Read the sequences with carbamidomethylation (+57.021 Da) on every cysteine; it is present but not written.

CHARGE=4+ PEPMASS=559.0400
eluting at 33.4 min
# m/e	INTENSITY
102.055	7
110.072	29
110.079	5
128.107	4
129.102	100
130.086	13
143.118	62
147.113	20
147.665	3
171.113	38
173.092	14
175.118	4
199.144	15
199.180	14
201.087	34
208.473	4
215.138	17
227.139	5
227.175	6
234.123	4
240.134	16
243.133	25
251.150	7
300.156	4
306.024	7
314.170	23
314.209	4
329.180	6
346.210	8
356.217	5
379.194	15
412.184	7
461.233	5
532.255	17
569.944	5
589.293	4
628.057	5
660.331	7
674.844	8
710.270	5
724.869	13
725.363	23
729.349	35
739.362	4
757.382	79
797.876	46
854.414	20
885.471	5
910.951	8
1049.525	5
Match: VAELILHGQEEEKPAQDQAK
Conf.: 99%
Modifications: none; Elemental formula: C96H157N27O34; Calculated monoisotopic mass: 2232.1386 Da; Precursor error: -3.5 ppm; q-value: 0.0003; Protein match: Protein NOXP20 (FAM114A1, Q8IWE2); Location: 465-484
Matched peaks:
129.10: y1-18
757.38: y7
143.12: a2
797.88: y14(2+)
171.11: b2
729.35: y13(2+)
201.09: internal AE
110.07: H immonium
243.13: internal EL
314.17: internal AEL
854.41: y15(2+)
147.11: y1
532.26: y14(3+)
215.14: internal EL-28
379.19: y7(2+)
173.09: internal AE-28
199.18: internal LI-28
130.09: y1-17
674.84: b12(2+)
910.95: y16(2+)
346.21: y3
412.18: internal PAQD
660.33: y6
251.15: internal LH
102.06: E immonium
227.18: internal LI
329.18: y3-17
885.47: y8
569.94: y15(3+)
461.23: y4
356.22: internal ELI
589.29: y5
739.36: y7-18
300.16: b3

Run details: The biological material was derived from Homo sapiens. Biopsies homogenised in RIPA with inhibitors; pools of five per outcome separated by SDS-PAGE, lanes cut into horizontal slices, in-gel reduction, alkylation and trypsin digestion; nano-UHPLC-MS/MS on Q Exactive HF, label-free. Experimental condition: run type: fraction series; material: kidney cortex biopsy, pooled; fraction: gel slice 10. Proteolysis: trypsin. Spectra were acquired on Q Exactive HF.